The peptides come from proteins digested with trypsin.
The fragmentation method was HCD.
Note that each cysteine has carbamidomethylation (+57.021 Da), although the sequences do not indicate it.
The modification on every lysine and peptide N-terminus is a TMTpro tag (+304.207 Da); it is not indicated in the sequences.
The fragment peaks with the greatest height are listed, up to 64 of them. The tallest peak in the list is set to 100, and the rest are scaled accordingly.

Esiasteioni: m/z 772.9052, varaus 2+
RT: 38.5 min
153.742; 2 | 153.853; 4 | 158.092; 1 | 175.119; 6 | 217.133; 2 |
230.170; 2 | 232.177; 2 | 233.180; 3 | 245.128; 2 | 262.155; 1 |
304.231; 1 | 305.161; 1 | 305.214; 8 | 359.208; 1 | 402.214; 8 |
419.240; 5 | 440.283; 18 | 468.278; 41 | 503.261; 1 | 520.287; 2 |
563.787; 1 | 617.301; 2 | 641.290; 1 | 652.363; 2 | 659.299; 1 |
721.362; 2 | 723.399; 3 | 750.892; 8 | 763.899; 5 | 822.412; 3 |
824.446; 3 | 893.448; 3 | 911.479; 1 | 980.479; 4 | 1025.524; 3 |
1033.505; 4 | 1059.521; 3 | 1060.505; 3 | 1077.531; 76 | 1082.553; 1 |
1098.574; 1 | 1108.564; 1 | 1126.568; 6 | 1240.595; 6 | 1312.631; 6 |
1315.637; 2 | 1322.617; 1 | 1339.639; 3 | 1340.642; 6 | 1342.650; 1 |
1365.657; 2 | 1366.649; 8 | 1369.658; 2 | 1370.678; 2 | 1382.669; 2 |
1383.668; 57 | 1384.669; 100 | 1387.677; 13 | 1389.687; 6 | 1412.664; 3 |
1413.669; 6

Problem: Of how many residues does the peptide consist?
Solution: 11 residues.

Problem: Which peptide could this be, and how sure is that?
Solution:
1. YPSATSNTPFR | 99%

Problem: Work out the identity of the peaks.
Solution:
- y1-NH3+, 158.092
- y1+, 175.119
- int PF-CO, 217.133
- int PF, 245.128
- y2-NH3+, 305.161
- cleaved tag, 305.214
- y3-NH3+, 402.214
- y3+, 419.240
- a1+, 440.283
- b1+, 468.278
- y4-NH3+, 503.261
- y4+, 520.287
- y5-NH3+, 617.301
- b3+, 652.363
- y6+, 721.362
- b4+, 723.399
- precursor-H2O++, 763.899
- y7+, 822.412
- b5+, 824.446
- y8+, 893.448
- b6+, 911.479
- y9+, 980.479
- b7+, 1025.524
- y10-H2O+, 1059.521
- y10-NH3+, 1060.505
- y10+, 1077.531
- a8+, 1098.574
- b8-H2O+, 1108.564
- b8+, 1126.568

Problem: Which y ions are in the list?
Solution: y1, y3, y4, y6, y7, y8, y9 and y10.

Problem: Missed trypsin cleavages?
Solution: It has none.